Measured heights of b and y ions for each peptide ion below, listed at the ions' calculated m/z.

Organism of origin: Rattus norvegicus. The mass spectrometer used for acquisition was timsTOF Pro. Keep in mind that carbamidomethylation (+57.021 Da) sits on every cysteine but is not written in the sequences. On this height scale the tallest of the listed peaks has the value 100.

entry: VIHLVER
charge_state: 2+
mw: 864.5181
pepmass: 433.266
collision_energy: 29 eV
m_z: [304.162, 350.219, 403.230, 463.303, 516.314, 653.373, 691.414, 766.457]
i: [19, 18, 63, 11, 57, 100, 5, 19]
annotation: ["y2", "b3", "y3", "b4", "y4", "y5", "b6", "y6"]

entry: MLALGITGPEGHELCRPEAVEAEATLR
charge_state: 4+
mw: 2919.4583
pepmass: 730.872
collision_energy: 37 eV
m_z: [245.132, 316.169, 429.253, 486.274, 660.367, 671.360, 807.917, 872.438, 940.968, 959.516, 969.479, 1034.000, 1082.526, 1111.037, 1161.561, 1185.611, 1246.614]
i: [55, 9, 45, 41, 57, 95, 96, 20, 100, 67, 62, 83, 64, 70, 31, 12, 43]
annotation: ["b2", "b3", "b4", "b5", "y6", "y12²⁺", "y14²⁺", "y15²⁺", "y16²⁺", "y9", "y17²⁺", "y18²⁺", "y19²⁺", "y20²⁺", "y21²⁺", "y11", "y23²⁺"]

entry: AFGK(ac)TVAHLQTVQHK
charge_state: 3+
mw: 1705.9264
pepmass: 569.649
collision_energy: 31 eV
m_z: [219.113, 276.134, 284.172, 412.230, 427.248, 427.730, 446.240, 484.272, 495.778, 511.299, 531.296, 547.287, 548.301, 580.830, 598.825, 612.346, 631.354, 646.356, 648.359, 716.407, 717.393, 740.405, 744.918, 780.918, 818.452, 853.489, 854.452, 990.548, 1061.585, 1160.653, 1261.701, 1295.711]
i: [7, 8, 9, 4, 7, 5, 10, 8, 14, 7, 17, 9, 7, 16, 4, 13, 40, 5, 3, 32, 4, 12, 100, 5, 11, 14, 7, 11, 9, 6, 5, 4]
annotation: ["b2", "b3", "y2", "y3", "y7²⁺", "b8²⁺", "b4", "b9²⁺", "y8²⁺", "y4", "y9²⁺", "b5", "b10²⁺", "y10²⁺", "b11²⁺", "y5", "y11²⁺", "b6", "b12²⁺", "y12²⁺", "b7", "y6", "y13²⁺", "b14²⁺", "y14²⁺", "y7", "b8", "y8", "y9", "y10", "y11", "b12"]

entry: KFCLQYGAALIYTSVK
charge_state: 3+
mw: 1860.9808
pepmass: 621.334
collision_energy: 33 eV
m_z: [333.213, 412.250, 434.261, 436.201, 520.255, 549.285, 593.329, 597.324, 633.339, 677.344, 710.408, 823.492, 840.407, 894.529, 897.429, 965.567, 968.466, 1022.588, 1039.503, 1185.651]
i: [29, 83, 42, 32, 54, 48, 52, 100, 40, 58, 51, 48, 42, 46, 53, 35, 49, 53, 33, 7]
annotation: ["y3", "y7²⁺", "y4", "b3", "b9²⁺", "b4", "y11²⁺", "y5", "b11²⁺", "b5", "y6", "y7", "b6", "y8", "b7", "y9", "b8", "y10", "b9", "y11"]

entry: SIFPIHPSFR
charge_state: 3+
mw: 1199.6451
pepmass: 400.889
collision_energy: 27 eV
m_z: [322.187, 427.238, 500.772, 506.272, 643.331, 756.415, 853.468]
i: [71, 100, 74, 68, 86, 27, 81]
annotation: ["y2", "y7²⁺", "y8²⁺", "y4", "y5", "y6", "y7"]

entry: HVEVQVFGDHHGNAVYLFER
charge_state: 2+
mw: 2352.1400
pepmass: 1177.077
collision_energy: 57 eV
m_z: [366.177, 465.246, 593.304, 692.373, 727.377, 1011.489, 1011.526, 1068.547, 1205.606, 1342.665]
i: [85, 26, 25, 91, 41, 47, 100, 31, 43, 40]
annotation: ["b3", "b4", "b5", "b6", "y5", "b9", "y8", "y9", "y10", "y11"]

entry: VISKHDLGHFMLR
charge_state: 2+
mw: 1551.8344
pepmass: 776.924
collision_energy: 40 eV
m_z: [300.192, 419.243, 428.287, 565.346, 566.312, 680.373, 703.371, 760.392, 793.457, 850.478, 873.476, 987.537, 988.503, 1125.562, 1134.605, 1253.657, 1265.646, 1340.689]
i: [100, 47, 55, 58, 44, 60, 63, 76, 48, 56, 21, 65, 36, 61, 32, 9, 56, 54]
annotation: ["b3", "y3", "b4", "b5", "y4", "b6", "y5", "y6", "b7", "b8", "y7", "b9", "y8", "y9", "b10", "y10", "b11", "y11"]

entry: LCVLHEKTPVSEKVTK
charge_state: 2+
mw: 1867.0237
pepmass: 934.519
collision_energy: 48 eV
m_z: [274.122, 347.229, 373.190, 475.324, 623.333, 691.398, 752.376, 790.467, 880.471, 887.520, 981.519, 988.567, 1116.662, 1177.640, 1245.705, 1264.672, 1382.764, 1620.878]
i: [75, 100, 67, 45, 56, 73, 82, 70, 28, 44, 20, 75, 21, 63, 51, 27, 70, 22]
annotation: ["b2", "y3", "b3", "y4", "b5", "y6", "b6", "y7", "b7", "y8", "b8", "y9", "y10", "b10", "y11", "b11", "y12", "b14"]

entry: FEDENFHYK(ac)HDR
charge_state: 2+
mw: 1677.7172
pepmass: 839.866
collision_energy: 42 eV
m_z: [290.146, 392.145, 427.205, 521.188, 597.310, 635.231, 760.374, 782.299, 897.433, 919.358, 1044.501, 1082.421, 1158.544, 1287.587, 1402.613, 1504.613]
i: [5, 45, 29, 41, 75, 28, 100, 29, 62, 38, 13, 22, 34, 35, 5, 25]
annotation: ["y2", "b3", "y3", "b4", "y4", "b5", "y5", "b6", "y6", "b7", "y7", "b8", "y8", "y9", "y10", "b11"]

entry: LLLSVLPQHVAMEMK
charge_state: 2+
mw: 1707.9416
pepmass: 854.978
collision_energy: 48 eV
m_z: [227.175, 278.153, 340.259, 407.196, 427.292, 526.360, 538.236, 609.273, 639.444, 708.342, 845.401, 973.459, 1070.512, 1100.683, 1183.596, 1282.665, 1369.697, 1431.803, 1482.781]
i: [94, 71, 51, 37, 66, 88, 44, 26, 51, 10, 87, 50, 100, 10, 20, 54, 46, 62, 22]
annotation: ["b2", "y2", "b3", "y3", "b4", "b5", "y4", "y5", "b6", "y6", "y7", "y8", "y9", "b10", "y10", "y11", "y12", "b13", "y13"]

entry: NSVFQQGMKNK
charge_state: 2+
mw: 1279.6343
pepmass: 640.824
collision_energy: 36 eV
m_z: [301.151, 389.251, 448.219, 576.278, 577.313, 704.336, 705.371, 761.358, 833.430, 980.498, 1079.567]
i: [100, 56, 28, 38, 42, 43, 47, 64, 65, 87, 16]
annotation: ["b3", "y3", "b4", "b5", "y5", "b6", "y6", "b7", "y7", "y8", "y9"]

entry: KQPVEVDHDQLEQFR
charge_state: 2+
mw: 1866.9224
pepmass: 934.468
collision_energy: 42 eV
m_z: [579.289, 582.325, 681.393, 796.420, 820.431, 933.479, 935.458, 1048.506, 1072.517, 1176.564, 1187.544, 1286.612, 1415.655, 1611.776]
i: [69, 51, 84, 18, 100, 48, 71, 66, 64, 71, 27, 47, 55, 12]
annotation: ["y4", "b5", "b6", "b7", "y6", "b8", "y7", "b9", "y8", "b10", "y9", "y10", "y11", "y13"]